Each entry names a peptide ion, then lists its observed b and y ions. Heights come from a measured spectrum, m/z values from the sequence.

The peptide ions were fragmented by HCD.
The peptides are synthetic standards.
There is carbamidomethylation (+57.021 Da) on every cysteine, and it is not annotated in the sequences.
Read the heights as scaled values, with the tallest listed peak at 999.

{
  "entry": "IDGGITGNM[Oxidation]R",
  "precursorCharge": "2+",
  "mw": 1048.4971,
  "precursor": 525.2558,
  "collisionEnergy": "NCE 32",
  "mz_values": [594.266, 821.393, 936.420, 229.118, 493.219, 343.161, 707.350, 764.372, 286.140, 175.119, 297.637, 436.197, 322.154, 354.179, 456.245],
  "intensity_values": [999, 490, 450, 340, 330, 310, 110, 90, 70, 40, 40, 40, 20, 20, 20],
  "ion": ["y5+", "y8+", "y9+", "b2+", "y4+", "b4+", "y6+", "y7+", "b3+", "y1+", "y5++", "y3+", "y2+", "y6++", "b5+"]
}

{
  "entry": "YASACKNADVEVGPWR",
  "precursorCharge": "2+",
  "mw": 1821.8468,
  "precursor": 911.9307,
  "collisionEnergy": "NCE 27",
  "mz_values": [1142.559, 794.880, 842.452, 515.273, 715.846, 1028.516, 1270.654, 743.383, 957.479, 1430.685, 614.341, 830.399, 751.364, 981.409, 235.108, 322.140, 1308.589, 553.208, 681.302, 866.383, 1209.521, 175.119, 635.831, 458.251, 1080.478, 1501.722, 1588.754, 393.177, 1365.610],
  "intensity_values": [999, 886, 500, 435, 403, 403, 403, 338, 338, 322, 306, 290, 274, 258, 129, 129, 129, 113, 113, 113, 113, 97, 97, 81, 81, 81, 81, 48, 48],
  "ion": ["y10+", "y14++", "y7+", "y4+", "y12++", "y9+", "y11+", "y6+", "y8+", "y12+", "y5+", "y15++", "y13++", "b9+", "b2+", "b3+", "b12+", "b5+", "b6+", "b8+", "b11+", "y1+", "y11++", "y3+", "b10+", "y13+", "y14+", "b4+", "b13+"]
}

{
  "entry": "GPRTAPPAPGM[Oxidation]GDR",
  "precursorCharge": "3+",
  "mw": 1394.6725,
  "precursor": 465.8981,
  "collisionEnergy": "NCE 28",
  "mz_values": [324.642, 648.277, 290.664, 339.190, 748.410, 374.709, 551.224, 483.267, 580.320, 719.314, 816.367, 457.213, 175.119, 494.203, 347.167, 155.081],
  "intensity_values": [999, 649, 589, 529, 490, 270, 150, 110, 80, 60, 60, 50, 40, 40, 30, 20],
  "ion": ["y6++", "y6+", "b6++", "b7++", "b8+", "b8++", "y5+", "b5+", "b6+", "y7+", "y8+", "y9++", "y1+", "y4+", "y3+", "b2+"]
}

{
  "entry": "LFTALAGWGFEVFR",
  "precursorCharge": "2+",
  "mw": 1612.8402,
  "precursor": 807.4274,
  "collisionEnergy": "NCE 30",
  "mz_values": [997.489, 1068.526, 754.388, 261.160, 1181.610, 940.468, 362.207, 433.245, 1252.647, 175.119, 322.187, 421.256, 546.329, 697.367, 550.298, 617.366, 674.387, 860.466],
  "intensity_values": [999, 859, 420, 290, 290, 260, 170, 170, 130, 80, 80, 70, 70, 70, 60, 40, 20, 20],
  "ion": ["y8+", "y9+", "y6+", "b2+", "y10+", "y7+", "b3+", "b4+", "y11+", "y1+", "y2+", "y3+", "b5+", "y5+", "y4+", "b6+", "b7+", "b8+"]
}

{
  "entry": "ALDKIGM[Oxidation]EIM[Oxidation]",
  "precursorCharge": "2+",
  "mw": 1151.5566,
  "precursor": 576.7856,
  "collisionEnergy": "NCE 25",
  "mz_values": [166.053, 987.518, 968.443, 874.434, 185.128, 279.137, 541.334, 612.237, 725.321, 300.155, 428.250, 437.721, 745.391, 853.416, 598.356],
  "intensity_values": [999, 815, 710, 526, 342, 263, 237, 184, 184, 131, 131, 131, 105, 105, 79],
  "ion": ["y1+", "b9+", "y8+", "b8+", "b2+", "y2+", "b5+", "y5+", "y6+", "b3+", "b4+", "b8++", "b7+", "y7+", "b6+"]
}

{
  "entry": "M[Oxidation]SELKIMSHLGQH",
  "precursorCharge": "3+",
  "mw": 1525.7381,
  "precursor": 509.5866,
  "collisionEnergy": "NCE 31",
  "mz_values": [156.077, 454.241, 341.157, 690.359, 525.779, 582.321, 678.332, 235.075, 461.732, 296.154, 809.372, 364.117, 646.843, 591.300, 686.342, 922.456, 339.670, 405.190, 537.260, 718.380, 477.201, 593.802, 622.312, 936.453, 284.135, 605.296, 468.730],
  "intensity_values": [999, 404, 323, 282, 252, 252, 242, 222, 222, 212, 182, 172, 172, 161, 131, 131, 121, 111, 101, 61, 50, 50, 50, 50, 40, 30, 10],
  "ion": ["y1+", "y4+", "y3+", "y12++", "y9++", "y10++", "y6+", "b2+", "y8++", "y5++", "y7+", "b3+", "y11++", "y5+", "b12++", "y8+", "y6++", "y7++", "b9++", "b6+", "b4+", "b10++", "b11++", "b8+", "y2+", "b5+", "b8++"]
}

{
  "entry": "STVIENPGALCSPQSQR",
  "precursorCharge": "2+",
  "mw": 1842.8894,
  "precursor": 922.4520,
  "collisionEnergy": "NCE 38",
  "mz_values": [1200.579, 862.384, 615.321, 975.468, 702.353, 288.155, 1314.622, 1103.526, 1046.505, 175.119, 1443.665, 189.087, 600.793, 390.210, 401.239, 303.178, 530.282, 518.268],
  "intensity_values": [999, 370, 280, 270, 250, 240, 240, 210, 140, 120, 120, 110, 100, 90, 90, 40, 30, 10],
  "ion": ["y11+", "y7+", "y5+", "y8+", "y6+", "b3+", "y12+", "y10+", "y9+", "y1+", "y13+", "b2+", "y11++", "y3+", "b4+", "y2+", "b5+", "y4+"]
}

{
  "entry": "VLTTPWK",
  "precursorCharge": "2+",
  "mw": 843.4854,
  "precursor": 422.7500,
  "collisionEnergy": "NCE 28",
  "mz_values": [632.340, 430.245, 745.424, 213.160, 147.113, 531.293, 333.192, 314.207, 316.674],
  "intensity_values": [999, 789, 390, 290, 210, 140, 60, 20, 20],
  "ion": ["y5+", "y3+", "y6+", "b2+", "y1+", "y4+", "y2+", "b3+", "y5++"]
}

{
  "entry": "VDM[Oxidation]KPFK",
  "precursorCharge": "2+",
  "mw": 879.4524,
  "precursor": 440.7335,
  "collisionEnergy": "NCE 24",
  "mz_values": [333.686, 391.199, 781.391, 666.364, 391.234, 147.113, 215.103, 519.329, 362.138, 490.233, 294.181],
  "intensity_values": [999, 729, 669, 480, 340, 330, 330, 130, 100, 50, 30],
  "ion": ["y5++", "y6++", "y6+", "y5+", "y3+", "y1+", "b2+", "y4+", "b3+", "b4+", "y2+"]
}

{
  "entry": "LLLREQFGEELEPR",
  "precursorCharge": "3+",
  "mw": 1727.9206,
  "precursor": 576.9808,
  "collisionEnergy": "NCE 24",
  "mz_values": [751.884, 272.172, 514.298, 643.341, 227.175, 808.426, 829.405, 753.462, 401.214, 608.322, 772.384, 695.341, 543.801, 900.530, 377.235, 957.552, 450.769, 479.279, 488.740, 976.473, 1086.594, 1215.637, 257.653, 415.206, 496.361, 625.403, 664.864, 322.174, 386.695, 729.385],
  "intensity_values": [999, 270, 250, 240, 210, 210, 180, 160, 140, 110, 100, 90, 80, 80, 50, 50, 40, 40, 40, 40, 40, 30, 20, 20, 20, 20, 20, 10, 10, 10],
  "ion": ["y12++", "y2+", "y4+", "y5+", "b2+", "y13++", "y7+", "b6+", "y3+", "b10++", "y6+", "y11++", "b9++", "b7+", "b6++", "b8+", "b7++", "b8++", "y8++", "y8+", "b9+", "b10+", "y4++", "y7++", "b4+", "b5+", "b11++", "y5++", "y6++", "b12++"]
}

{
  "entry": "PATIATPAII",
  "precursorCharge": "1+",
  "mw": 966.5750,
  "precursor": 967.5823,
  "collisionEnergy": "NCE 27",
  "mz_values": [555.314, 454.266, 413.276, 836.488, 383.229, 270.145, 514.324, 723.404, 169.097, 245.186, 585.361, 652.366, 698.445, 799.492],
  "intensity_values": [999, 552, 494, 435, 317, 294, 247, 247, 82, 47, 47, 47, 24, 24],
  "ion": ["b6+", "b5+", "y4+", "b9+", "b4+", "b3+", "y5+", "b8+", "b2+", "y2+", "y6+", "b7+", "y7+", "y8+"]
}

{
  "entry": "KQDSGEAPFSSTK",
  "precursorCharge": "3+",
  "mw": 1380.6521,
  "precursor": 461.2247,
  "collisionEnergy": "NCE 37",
  "mz_values": [666.346, 569.293, 422.225, 333.676, 645.284, 335.193, 516.241, 248.160, 147.113, 716.321, 627.286, 372.188, 257.161, 737.383, 459.220, 230.114],
  "intensity_values": [999, 959, 929, 749, 749, 370, 360, 340, 300, 220, 160, 130, 100, 80, 70, 20],
  "ion": ["y6+", "y5+", "y4+", "y6++", "b6+", "y3+", "b5+", "y2+", "y1+", "b7+", "y12++", "b3+", "b2+", "y7+", "b4+", "b4++"]
}

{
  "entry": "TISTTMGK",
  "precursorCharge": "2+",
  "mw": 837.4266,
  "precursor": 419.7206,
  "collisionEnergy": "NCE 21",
  "mz_values": [624.302, 215.139, 537.270, 436.222, 737.386, 204.134, 302.171, 335.175],
  "intensity_values": [999, 250, 30, 20, 20, 10, 10, 10],
  "ion": ["y6+", "b2+", "y5+", "y4+", "y7+", "y2+", "b3+", "y3+"]
}

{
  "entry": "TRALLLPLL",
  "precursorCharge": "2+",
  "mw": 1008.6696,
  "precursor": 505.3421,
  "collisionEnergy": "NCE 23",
  "mz_values": [668.445, 383.253, 342.239, 878.582, 555.361, 132.102, 439.795, 334.726, 455.323, 245.186],
  "intensity_values": [999, 579, 549, 190, 90, 80, 80, 60, 50, 30],
  "ion": ["b6+", "b7++", "y3+", "b8+", "b5+", "y1+", "b8++", "b6++", "y4+", "y2+"]
}